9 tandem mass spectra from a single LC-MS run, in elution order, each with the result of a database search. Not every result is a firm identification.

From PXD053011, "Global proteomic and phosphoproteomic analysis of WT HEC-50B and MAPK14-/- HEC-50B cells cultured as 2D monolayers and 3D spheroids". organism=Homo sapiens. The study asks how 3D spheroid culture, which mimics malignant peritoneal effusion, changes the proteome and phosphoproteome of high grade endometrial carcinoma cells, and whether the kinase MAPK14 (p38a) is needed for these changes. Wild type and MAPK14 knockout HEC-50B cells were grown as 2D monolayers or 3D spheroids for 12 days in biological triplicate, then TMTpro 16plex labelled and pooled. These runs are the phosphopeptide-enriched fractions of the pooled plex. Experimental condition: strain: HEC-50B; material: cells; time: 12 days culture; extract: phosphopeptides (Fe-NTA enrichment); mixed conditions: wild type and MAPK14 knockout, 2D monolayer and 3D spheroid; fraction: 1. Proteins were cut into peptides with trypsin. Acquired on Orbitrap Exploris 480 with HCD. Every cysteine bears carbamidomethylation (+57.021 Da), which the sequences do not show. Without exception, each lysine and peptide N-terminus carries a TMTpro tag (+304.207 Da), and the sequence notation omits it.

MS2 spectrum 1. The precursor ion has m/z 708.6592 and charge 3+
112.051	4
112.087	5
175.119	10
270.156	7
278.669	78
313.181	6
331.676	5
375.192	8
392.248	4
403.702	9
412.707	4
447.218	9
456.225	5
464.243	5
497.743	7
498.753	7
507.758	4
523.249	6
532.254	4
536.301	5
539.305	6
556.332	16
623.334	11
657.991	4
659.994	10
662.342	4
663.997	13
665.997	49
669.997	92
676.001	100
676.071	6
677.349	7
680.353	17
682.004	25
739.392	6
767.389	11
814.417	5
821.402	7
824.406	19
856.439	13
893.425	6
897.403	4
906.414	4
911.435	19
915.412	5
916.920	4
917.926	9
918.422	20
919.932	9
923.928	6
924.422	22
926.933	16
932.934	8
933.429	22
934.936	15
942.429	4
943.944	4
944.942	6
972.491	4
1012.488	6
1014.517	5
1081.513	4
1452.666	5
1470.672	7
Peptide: SSGSGSGSTSAGSSS(ph)PGARR, 0.98
Mods: phosphorylation on S15
Taxon: Homo sapiens
Cleavage: one end was not made by the enzyme
Fragment annotation:
precursor-H3PO4³⁺ 676.001
y5²⁺ 278.669
b8 911.435
b7 824.406
b5 680.353
y5 556.332
y9-H3PO4 856.439
b4 623.334
b6 767.389
y1 175.119
y5-NH3²⁺ 270.156
b15-H3PO4 1470.672
b8-H2O 893.425
a6 739.392
y5-NH3 539.305
b9 1012.488
y6-H3PO4²⁺ 313.181
b3 536.301
y11-H3PO4 1014.517
y10-H3PO4²⁺ 464.243
Imm-R-NH3 112.087
b1 392.248
y8 897.403
b10-H2O 1081.513
y11-H3PO4²⁺ 507.758
b5-H2O 662.342

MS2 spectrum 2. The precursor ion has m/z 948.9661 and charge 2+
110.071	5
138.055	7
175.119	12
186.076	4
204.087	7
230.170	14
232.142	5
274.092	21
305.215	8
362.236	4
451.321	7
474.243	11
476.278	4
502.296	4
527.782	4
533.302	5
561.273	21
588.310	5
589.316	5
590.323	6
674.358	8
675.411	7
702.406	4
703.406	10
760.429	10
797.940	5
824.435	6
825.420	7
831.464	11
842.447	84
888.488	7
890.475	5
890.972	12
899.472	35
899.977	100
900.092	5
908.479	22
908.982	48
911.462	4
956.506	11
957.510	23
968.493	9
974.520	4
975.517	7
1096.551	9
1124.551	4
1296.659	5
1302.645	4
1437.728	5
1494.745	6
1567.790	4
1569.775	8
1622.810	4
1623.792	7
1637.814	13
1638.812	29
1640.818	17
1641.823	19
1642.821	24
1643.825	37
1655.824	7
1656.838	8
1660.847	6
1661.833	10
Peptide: GGGGGLGAGS(ph)PALSGGQGR, 0.99
Mods: phosphorylation on S10
Taxon: Homo sapiens
Cleavage: one end was not made by the enzyme
Fragment annotation:
precursor-H3PO4²⁺ 899.977
y9 842.447
b10-H3PO4 957.510
y6 561.273
y1 175.119
b8 831.464
y5 474.243
b6 703.406
b7 760.429
y13-H3PO4 1096.551
y11-H3PO4 968.493
tag ion 305.215
y7 674.358
y9-NH3 825.420
a6 675.411
b9 888.488
b5 590.323
y9-H2O 824.435
y18-H3PO4 1437.728
b4 533.302
y2 232.142
b1 362.236
y10-H3PO4 911.462
b3 476.278

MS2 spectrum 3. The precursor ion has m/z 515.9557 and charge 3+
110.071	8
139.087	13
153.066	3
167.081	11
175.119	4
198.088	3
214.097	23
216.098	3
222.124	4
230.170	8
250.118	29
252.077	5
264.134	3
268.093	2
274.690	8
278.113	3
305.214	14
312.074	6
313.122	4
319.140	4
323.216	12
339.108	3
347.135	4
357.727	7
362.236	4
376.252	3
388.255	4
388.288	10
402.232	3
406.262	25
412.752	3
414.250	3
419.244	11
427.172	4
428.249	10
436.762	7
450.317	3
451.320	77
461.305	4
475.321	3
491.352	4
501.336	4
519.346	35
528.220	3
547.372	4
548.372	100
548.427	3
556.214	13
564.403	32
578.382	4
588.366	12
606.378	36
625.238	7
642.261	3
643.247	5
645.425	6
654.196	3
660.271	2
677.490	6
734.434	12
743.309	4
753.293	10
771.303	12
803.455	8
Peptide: TLSQS(ph)PPK, 0.99
Mods: phosphorylation on S5
Taxon: Homo sapiens
Cleavage: one end was not made by the enzyme
Fragment annotation:
y2 548.372
y1 451.320
b3 606.378
b2 519.346
b1 406.262
tag ion 305.214
y3²⁺ 323.216
b4 734.434
b3-H2O 588.366
b5-H3PO4 803.455
y2²⁺ 274.690
y4-H3PO4²⁺ 357.727
y3 645.425
a2 491.352
b2-H2O 501.336
a3 578.382
int. SQ 216.098
int. SQ-H2O 198.088

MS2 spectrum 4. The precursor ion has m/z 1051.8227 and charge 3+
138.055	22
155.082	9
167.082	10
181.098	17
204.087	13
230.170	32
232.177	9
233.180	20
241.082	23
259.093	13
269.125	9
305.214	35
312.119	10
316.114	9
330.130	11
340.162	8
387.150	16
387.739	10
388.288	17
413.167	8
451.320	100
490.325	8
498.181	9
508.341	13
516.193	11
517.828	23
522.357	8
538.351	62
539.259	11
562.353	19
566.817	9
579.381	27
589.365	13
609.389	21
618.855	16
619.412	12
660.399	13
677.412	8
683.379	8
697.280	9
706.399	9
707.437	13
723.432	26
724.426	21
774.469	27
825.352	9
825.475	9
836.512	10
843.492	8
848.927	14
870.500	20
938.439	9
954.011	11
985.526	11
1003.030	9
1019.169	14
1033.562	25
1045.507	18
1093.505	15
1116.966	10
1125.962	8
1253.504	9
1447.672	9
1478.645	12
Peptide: KS(ph)LDSDESEDEEDDYQQK as its M+1 isotope, 0.95
Mods: phosphorylation on S2
Taxon: Homo sapiens
Fragment annotation:
y1 451.320
tag ion 305.214
y2 579.381
b4-H3PO4²⁺ 517.828
y4 870.500
y2-NH3 562.353
b6-H3PO4²⁺ 618.855
b10-H3PO4²⁺ 848.927
y3 707.437
y5 985.526
b4²⁺ 566.817
b7-H3PO4²⁺ 683.379

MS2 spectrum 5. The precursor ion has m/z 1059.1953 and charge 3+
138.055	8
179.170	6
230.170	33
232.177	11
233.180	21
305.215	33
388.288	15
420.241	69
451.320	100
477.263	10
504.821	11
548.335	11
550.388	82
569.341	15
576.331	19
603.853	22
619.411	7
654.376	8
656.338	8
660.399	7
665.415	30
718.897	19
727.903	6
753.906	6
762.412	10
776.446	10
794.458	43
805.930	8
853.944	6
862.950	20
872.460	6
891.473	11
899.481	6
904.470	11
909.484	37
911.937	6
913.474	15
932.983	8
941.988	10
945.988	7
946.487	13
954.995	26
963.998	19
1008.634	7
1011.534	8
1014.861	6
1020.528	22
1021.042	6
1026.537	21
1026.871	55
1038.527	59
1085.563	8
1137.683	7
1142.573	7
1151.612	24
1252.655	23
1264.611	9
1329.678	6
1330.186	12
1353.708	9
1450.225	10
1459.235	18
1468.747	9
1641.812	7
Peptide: DGVKES(ph)TESSNTTIEDEDVK, 0.95
Mods: phosphorylation on S6
Taxon: Homo sapiens
Cleavage: one end was not made by the enzyme
Fragment annotation:
y1 451.320
y2 550.388
b1 420.241
y6 1038.527
precursor-H3PO4³⁺ 13C 1026.871
y4 794.458
y5 909.484
tag ion 305.215
y3 665.415
y7 1151.612
y8 1252.655
b6-H3PO4²⁺ 603.853
precursor-H3PO4³⁺ 1026.537
b11-H3PO4²⁺ 862.950
b3 576.331
b8-H3PO4²⁺ 718.897
b13-H3PO4²⁺ 963.998
b12-H3PO4²⁺ 913.474
b5²⁺ 569.341
y19-H3PO4²⁺ 13C 1330.186
a3 548.335
b4²⁺ 504.821
y5-H2O 891.473
y4-H2O 776.446
b9-H3PO4²⁺ 762.412
b2 477.263
b18-H3PO4²⁺ 1264.611
y9 1353.708
b7-H3PO4²⁺ 654.376
b10-H3PO4²⁺ 805.930
b5 1137.683
b16-H3PO4²⁺ 1142.573
b4 1008.634
y12 1641.812
y19-H3PO4²⁺ 1329.678
b11²⁺ 911.937

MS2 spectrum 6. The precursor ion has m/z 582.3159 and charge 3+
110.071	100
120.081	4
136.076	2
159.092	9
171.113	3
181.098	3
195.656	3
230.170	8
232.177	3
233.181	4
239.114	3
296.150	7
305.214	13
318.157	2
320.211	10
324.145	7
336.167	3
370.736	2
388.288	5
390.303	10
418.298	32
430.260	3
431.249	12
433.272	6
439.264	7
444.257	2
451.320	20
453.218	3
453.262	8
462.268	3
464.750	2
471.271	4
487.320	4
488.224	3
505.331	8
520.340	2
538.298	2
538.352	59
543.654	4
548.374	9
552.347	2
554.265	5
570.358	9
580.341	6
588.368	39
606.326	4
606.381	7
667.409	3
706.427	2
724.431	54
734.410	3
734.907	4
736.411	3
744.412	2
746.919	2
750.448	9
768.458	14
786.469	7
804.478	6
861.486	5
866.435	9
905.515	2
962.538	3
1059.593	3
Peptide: IST(ph)PTHWSK, 0.95
Mods: phosphorylation on T3
Taxon: Homo sapiens
Cleavage: one end was not made by the enzyme
Fragment annotation:
Imm-H 110.071
y2 538.352
y3 724.431
b3-H3PO4 588.368
b1 418.298
y1 451.320
tag ion 305.214
y4²⁺ 431.249
a1 390.303
b5-H2O 866.435
Imm-W 159.092
b2 505.331
int. HW 324.145
int. HW-CO 296.150
b5-H3PO4 786.469
y4 861.486
b2-H2O 487.320
b6-H3PO4²⁺ 462.268
int. TH 239.114
y5 962.538
int. PTH 336.167
y6 1059.593
int. PTH-H2O 318.157
y2-H2O 520.340
y3-H2O 706.427

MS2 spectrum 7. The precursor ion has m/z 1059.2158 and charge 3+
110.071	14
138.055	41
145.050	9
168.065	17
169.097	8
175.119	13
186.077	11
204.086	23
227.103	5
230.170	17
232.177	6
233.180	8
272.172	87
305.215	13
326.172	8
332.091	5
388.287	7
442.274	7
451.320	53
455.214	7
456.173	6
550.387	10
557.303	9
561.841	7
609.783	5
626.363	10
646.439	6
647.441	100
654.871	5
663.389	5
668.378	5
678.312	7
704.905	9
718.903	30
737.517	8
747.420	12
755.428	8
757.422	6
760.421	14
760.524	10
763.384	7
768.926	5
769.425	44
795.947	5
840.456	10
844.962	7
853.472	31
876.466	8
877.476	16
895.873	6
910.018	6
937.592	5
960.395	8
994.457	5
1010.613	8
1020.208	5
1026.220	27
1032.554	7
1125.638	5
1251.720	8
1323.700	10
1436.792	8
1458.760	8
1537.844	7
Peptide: TKGDDT(ph)DTRDDISILATGCK as its M+1 isotope, 0.80
Fragment annotation:
y1 451.320
y4 769.425
precursor-H3PO4³⁺ 1026.220
y13²⁺ 877.476
tag ion 305.215
b7-H3PO4 1323.700
y5 840.456
b4 1010.613
b5 1125.638
y3 668.378

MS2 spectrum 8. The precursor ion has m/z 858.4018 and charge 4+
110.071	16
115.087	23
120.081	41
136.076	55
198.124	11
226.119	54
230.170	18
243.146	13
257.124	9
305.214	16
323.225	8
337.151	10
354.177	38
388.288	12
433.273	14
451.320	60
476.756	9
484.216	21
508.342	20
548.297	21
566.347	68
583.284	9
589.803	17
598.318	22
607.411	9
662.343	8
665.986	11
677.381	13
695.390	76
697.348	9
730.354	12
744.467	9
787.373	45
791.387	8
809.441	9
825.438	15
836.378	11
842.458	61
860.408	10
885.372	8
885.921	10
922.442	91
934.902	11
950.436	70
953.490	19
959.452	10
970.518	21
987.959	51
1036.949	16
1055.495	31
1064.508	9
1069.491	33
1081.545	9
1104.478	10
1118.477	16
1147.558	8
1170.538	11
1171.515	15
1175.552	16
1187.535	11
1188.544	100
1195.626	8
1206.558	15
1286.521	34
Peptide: QDNES(ph)NVDPRDDVFGYPQQFEDK, 0.99
Mods: phosphorylation on S5
Taxon: Homo sapiens
Fragment annotation:
b8-H3PO4 1188.544
y3 695.390
y2 566.347
y4 842.458
y1 451.320
Imm-Y 136.076
int. PQ 226.119
b15-H3PO4²⁺ 987.959
Imm-F 120.081
int. PQQ 354.177
b8 1286.521
b16-H3PO4²⁺ 1069.491
y7²⁺ 598.318
b2 548.297
y5 970.518
int. DPRD 484.216
y5-NH3 953.490
y7-NH3²⁺ 589.803
tag ion 305.214
b16²⁺ 1118.477
b15²⁺ 1036.949
y4-NH3 825.438
b1 433.273
y3-H2O 677.381
int. PRDDVF 730.354
b12-H3PO4²⁺ 836.378
int. PQ-CO 198.124
b13²⁺ 934.902
b13-H3PO4²⁺ 885.921
b5-H3PO4 860.408
b14-H3PO4²⁺ 959.452
y6-NH3 1081.545
int. PRDDV 583.284
int. QQ 257.124
y5-H2O²⁺ 476.756
b3 662.343
b12²⁺ 885.372
b4 791.387
y7 1195.626

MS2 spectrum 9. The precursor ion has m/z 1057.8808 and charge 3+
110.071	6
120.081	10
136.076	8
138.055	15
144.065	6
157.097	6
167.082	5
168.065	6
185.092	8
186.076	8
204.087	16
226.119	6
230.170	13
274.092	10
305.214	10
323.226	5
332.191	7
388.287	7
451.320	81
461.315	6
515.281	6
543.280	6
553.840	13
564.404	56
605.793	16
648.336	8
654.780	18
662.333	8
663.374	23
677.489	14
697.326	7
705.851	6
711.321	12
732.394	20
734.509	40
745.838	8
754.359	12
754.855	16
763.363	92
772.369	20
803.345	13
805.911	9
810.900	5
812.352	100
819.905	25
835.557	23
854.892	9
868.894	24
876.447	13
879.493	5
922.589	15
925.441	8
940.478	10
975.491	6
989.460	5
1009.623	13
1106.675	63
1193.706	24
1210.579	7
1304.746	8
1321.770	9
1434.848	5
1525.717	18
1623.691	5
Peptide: RSDS(ph)SGGYNLSDIIQSPSSTGLLK as its M+1 isotope, 0.50; else RSDSS(ph)GGYNLSDIIQSPSSTGLLK as its M+1 isotope, 0.45
Positional isomers that this scan does not fully resolve.
Taxon: Homo sapiens
Fragment annotation, assuming the first:
b12²⁺ 812.352
b12-H3PO4²⁺ 763.363
y1 451.320
y8 1106.675
y2 564.404
y4 734.509
b13-H3PO4²⁺ 819.905
y9 1193.706
b13²⁺ 868.894
y5 835.557
b3 663.374
b4-H3PO4 732.394
b9²⁺ 654.780
b12-H3PO4 1525.717
b9-H3PO4²⁺ 605.793
y6 922.589
y3 677.489
b12-H2O²⁺ 803.345
y8²⁺ 553.840
b6-H3PO4 876.447
y7 1009.623
b10²⁺ 711.321
b15-H3PO4²⁺ 940.478
tag ion 305.214
y10 1321.770
b10-H3PO4²⁺ 662.333
b11-H2O²⁺ 745.838
Imm-Y 136.076
int. SP 185.092
y10-NH3 1304.746
b14²⁺ 925.441
b3²⁺ 332.191
b9-H3PO4 1210.579
int. PSSTGL 543.280
int. SP-CO 157.097
b11-H3PO4²⁺ 705.851
b1 461.315
int. SP-H2O 167.082
b15²⁺ 989.460
b12 1623.691
y11 1434.848